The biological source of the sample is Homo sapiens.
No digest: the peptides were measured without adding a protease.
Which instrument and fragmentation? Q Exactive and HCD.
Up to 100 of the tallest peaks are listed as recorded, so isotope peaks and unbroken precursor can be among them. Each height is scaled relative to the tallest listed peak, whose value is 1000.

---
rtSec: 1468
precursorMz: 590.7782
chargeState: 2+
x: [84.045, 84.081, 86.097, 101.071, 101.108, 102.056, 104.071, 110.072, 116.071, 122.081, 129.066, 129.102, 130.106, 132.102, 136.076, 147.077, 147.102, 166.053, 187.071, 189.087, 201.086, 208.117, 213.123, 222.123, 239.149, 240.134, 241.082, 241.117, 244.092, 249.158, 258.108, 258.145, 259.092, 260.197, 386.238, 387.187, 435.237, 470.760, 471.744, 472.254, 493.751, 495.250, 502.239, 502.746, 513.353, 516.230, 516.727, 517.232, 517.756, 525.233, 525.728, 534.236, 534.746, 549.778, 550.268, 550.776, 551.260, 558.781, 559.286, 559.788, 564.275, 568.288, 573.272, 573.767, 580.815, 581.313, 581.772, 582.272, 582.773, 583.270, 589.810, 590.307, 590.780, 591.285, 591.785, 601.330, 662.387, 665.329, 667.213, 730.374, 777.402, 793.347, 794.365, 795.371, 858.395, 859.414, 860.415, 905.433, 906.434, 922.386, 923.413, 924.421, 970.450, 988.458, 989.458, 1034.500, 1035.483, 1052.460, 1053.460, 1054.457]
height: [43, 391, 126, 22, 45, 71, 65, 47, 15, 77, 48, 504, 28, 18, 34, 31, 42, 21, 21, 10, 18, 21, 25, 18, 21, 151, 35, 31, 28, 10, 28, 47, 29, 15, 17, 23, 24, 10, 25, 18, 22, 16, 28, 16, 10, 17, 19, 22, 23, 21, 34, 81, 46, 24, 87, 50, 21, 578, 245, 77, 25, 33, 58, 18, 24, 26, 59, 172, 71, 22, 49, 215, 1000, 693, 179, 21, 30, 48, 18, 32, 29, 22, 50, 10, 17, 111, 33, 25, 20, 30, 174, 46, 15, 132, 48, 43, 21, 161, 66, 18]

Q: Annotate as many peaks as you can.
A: 132.102: y1; 435.237: y3; 564.275: y4; 665.329: y5; 794.365: y6; 923.413: y7; 1052.460: y8; 258.145: b2; 387.187: b3; 516.230: b4; 525.233: b8 2+; 601.330: y5-CH4SO; 730.374: y6-CH4SO; 859.414: y7-CH4SO; 988.458: y8-CH4SO; 240.134: b2-H2O; 241.117: b2-NH3; 101.108: a1; 558.781: prec-CH4SO 2+; 581.772: prec-H2O 2+; 590.780: prec 2+; 534.236: internal TERM[+15.9949]; 84.045: immonium E-H2O; 84.081: immonium K-NH3; 86.097: immonium L/I; 102.056: immonium E; 559.286: prec-CH4SO 2+ isotope; 559.788: prec-CH4SO 2+ 2nd isotope; 591.285: prec 2+ isotope; 591.785: prec 2+ 2nd isotope; 795.371: y6 isotope; 860.415: y7-CH4SO isotope; 924.421: y7 isotope; 989.458: y8-CH4SO isotope; 1053.460: y8 isotope; 1054.457: y8 2nd isotope

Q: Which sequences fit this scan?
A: KEEETERM[+15.9949]L - 99%

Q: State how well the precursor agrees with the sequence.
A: Error in ppm: -2.0 (calculated m/z 590.7794).

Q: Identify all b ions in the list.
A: b2, b3, b4 and b8.